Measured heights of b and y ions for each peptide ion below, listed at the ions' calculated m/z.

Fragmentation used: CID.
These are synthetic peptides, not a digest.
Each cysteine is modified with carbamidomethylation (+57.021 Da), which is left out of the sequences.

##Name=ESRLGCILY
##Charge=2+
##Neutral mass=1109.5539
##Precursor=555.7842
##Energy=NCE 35
Mass height annotation
182.081 24 y1
217.082 1 b2
272.148 1 b5++
295.165 15 y2
352.163 1 b6++
373.183 5 b3
408.249 2 y3
408.705 6 b7++
465.247 100 b8++
486.267 1 b4
543.289 1 b5
568.280 1 y4
625.301 1 y5
703.319 2 b6
738.385 1 y6
816.403 18 b7
929.487 29 b8
981.519 1 y8

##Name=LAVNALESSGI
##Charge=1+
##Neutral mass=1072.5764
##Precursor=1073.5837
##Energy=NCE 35
Mass height annotation
363.187 2 y4
398.240 4 b4
469.277 11 b5
492.230 9 y5
582.361 37 b6
605.314 28 y6
676.351 24 y7
711.404 76 b7
790.394 24 y8
798.436 42 b8
885.468 73 b9
889.463 9 y9
942.489 100 b10
960.500 15 y10

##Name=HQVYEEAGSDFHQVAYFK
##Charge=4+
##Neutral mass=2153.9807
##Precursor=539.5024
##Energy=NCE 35
Mass height annotation
183.100 1 b3++
229.126 1 y3++
264.632 3 b4++
264.644 3 y4++
266.125 1 b2
294.181 1 y2
298.161 1 y7+++
329.153 5 b5++
347.184 1 y8+++
365.193 7 b3
378.208 1 y6++
393.674 17 b6++
414.536 1 y10+++
429.193 26 b7++
433.544 2 y11+++
446.737 1 y7++
457.223 4 y12+++
457.245 4 y3
457.704 15 b8++
467.534 1 b12+++
500.237 7 y13+++
520.272 12 y8++
528.257 13 b4
528.282 13 y4
558.733 2 b10++
566.922 1 b15+++
577.785 6 y9++
597.606 1 y15+++
621.276 8 b16+++
621.301 8 y10++
627.350 1 y5
630.628 1 y16+++
632.267 1 b11++
649.812 100 y11++
657.299 11 b5
670.299 1 b17+++
673.315 1 y17+++
685.330 34 y12++
700.797 1 b12++
749.852 16 y13++
755.409 1 y6
764.826 1 b13++
786.342 17 b6
814.360 4 b14++
814.373 4 y14++
849.879 1 b15++
857.379 1 b7
892.468 1 y7
914.400 1 b8
931.411 1 b16++
945.439 1 y16++
1004.945 1 b17++
1039.536 1 y8
1116.459 1 b10
1154.563 1 y9
1298.616 1 y11

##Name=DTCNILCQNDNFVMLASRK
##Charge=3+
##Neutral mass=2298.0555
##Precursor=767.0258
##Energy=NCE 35
Mass height annotation
217.082 1 b2
231.145 1 y4++
353.207 1 y6++
377.113 1 b3
390.246 1 y3
461.283 2 y4
476.276 1 y8++
491.155 3 b4
533.297 2 y9++
574.367 2 y5
590.811 2 y10++
604.240 20 b5
647.832 7 y11++
705.408 3 y6
711.862 8 y12++
717.324 8 b6
791.877 42 y13++
804.476 1 y7
848.419 100 y14++
877.354 2 b7
904.961 12 y15++
951.544 1 y8
1005.413 1 b8
1041.998 9 y17++
1065.587 1 y9
1076.982 1 b18++
1092.522 1 y18++
1119.456 1 b9
1180.614 1 y10
1234.483 1 b10
1294.657 1 y11
1422.716 1 y12
1495.594 1 b12
1808.915 1 y15